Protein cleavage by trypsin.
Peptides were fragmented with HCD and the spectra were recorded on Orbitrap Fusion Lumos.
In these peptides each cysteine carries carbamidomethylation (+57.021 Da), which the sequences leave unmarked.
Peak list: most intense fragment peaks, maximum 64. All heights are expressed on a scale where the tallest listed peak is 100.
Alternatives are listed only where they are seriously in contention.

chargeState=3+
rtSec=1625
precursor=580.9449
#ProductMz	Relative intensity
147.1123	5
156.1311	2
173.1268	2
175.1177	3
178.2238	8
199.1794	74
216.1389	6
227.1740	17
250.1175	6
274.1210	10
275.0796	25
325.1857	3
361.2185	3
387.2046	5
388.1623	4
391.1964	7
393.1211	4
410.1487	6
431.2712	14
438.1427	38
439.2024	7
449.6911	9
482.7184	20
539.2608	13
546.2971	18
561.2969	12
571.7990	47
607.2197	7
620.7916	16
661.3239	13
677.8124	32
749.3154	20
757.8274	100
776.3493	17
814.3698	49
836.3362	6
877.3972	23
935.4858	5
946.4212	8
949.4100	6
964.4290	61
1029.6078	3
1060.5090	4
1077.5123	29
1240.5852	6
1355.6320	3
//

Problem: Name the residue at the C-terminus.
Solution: Lysine, symbol K.

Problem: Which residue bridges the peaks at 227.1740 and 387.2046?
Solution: Observed difference: 160.0306. Matching residue: cysteine (C) with carbamidomethylation. Residue mass: 160.0306.

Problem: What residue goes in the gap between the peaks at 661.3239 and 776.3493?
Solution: With a residue mass of 115.0269, aspartate (D) matches the gap of 115.0254.

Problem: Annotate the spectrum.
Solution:
147.1123 → y_1
431.2712 → y_3
216.1389 → y_3^2
546.2971 → y_4
661.3239 → y_5
776.3493 → y_6
877.3972 → y_7
439.2024 → y_7^2
964.4290 → y_8
482.7184 → y_8^2
1077.5123 → y_9
539.2608 → y_9^2
1240.5852 → y_10
620.7916 → y_10^2
677.8124 → y_11^2
757.8274 → y_12^2
814.3698 → y_13^2
227.1740 → b_2
387.2046 → b_3
946.4212 → y_8-H2O
749.3154 → y_12-NH3^2
199.1794 → a_2
274.1210 → int LC
275.0796 → int CN
388.1623 → int LCN
391.1964 → int NYL
438.1427 → int CNY

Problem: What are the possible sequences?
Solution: ILCNYLSTDDDRQK (99%)

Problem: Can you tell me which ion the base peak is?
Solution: Identity of m/z 757.8274: y_12^2 - the last 12 residues (CNYLSTDDDRQK), charge 2+.

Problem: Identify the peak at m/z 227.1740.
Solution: Peak at m/z 227.1740, assigned b_2: the first 2 residues (IL), charge 1+.